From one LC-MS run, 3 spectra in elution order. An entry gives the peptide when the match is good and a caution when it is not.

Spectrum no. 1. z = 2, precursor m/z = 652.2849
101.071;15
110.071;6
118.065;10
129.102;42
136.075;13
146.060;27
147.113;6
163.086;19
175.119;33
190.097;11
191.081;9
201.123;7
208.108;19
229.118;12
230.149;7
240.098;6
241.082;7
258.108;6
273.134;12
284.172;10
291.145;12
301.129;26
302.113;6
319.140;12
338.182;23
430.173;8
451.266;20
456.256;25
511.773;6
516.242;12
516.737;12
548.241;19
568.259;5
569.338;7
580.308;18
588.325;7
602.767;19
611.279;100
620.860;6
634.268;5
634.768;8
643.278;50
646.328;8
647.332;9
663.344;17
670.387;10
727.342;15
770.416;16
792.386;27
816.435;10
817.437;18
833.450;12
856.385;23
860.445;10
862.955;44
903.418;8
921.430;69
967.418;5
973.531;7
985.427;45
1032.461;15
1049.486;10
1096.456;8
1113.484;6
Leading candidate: no confident match

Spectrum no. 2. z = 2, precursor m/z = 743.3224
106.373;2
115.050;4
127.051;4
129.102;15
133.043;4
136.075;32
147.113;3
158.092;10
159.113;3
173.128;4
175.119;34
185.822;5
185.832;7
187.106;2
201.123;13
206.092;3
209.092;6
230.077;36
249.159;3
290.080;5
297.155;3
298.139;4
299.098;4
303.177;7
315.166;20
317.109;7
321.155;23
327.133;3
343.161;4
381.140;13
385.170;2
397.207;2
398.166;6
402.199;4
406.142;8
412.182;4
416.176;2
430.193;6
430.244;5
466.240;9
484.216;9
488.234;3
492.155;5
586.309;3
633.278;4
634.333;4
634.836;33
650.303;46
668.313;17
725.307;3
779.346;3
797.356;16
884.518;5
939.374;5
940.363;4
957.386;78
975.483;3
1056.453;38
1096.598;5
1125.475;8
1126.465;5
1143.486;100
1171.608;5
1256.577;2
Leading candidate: unidentified

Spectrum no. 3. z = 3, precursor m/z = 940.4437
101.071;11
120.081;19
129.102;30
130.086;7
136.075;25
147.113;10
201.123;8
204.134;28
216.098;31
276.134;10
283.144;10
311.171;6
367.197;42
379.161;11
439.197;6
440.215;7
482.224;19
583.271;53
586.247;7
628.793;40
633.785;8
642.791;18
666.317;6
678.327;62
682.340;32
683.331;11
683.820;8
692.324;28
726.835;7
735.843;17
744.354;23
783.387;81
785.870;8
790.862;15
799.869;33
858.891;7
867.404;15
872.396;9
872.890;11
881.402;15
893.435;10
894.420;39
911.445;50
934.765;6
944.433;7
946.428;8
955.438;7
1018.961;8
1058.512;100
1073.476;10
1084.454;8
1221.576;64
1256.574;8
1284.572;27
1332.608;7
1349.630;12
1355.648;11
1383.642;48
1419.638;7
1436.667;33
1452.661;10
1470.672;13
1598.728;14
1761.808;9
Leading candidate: none found

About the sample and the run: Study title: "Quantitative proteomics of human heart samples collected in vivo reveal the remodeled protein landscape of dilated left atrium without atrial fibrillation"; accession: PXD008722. Sample organism: Homo sapiens. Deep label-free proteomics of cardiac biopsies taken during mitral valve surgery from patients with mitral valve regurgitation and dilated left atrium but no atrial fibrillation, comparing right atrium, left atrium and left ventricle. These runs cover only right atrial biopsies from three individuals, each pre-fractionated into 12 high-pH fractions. Sample conditions: material: right atrium biopsy; clinical group: mitral valve regurgitation; fraction: 1. The sample was digested using trypsin. Instrument: Q Exactive, HCD.